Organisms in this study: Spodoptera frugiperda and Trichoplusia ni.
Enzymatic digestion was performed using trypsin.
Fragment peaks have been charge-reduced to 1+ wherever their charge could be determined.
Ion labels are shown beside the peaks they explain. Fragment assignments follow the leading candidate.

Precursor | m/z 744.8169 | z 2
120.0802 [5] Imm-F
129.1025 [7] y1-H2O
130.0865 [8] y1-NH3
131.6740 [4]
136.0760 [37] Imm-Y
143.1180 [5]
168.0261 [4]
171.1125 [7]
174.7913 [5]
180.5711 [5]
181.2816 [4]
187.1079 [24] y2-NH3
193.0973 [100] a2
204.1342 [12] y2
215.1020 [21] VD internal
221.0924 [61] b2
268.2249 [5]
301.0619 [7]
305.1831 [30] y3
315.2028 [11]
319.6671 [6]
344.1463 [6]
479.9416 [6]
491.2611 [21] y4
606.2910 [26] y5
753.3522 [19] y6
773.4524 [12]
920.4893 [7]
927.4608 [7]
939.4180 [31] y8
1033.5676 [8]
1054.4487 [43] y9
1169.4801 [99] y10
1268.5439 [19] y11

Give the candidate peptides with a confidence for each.
GYVDDGEFDWTGK
Estimated confidence: near certain, 99%
Other candidates: none found

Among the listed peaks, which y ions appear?
y2, y3, y4, y5, y6, y8, y9, y10 and y11.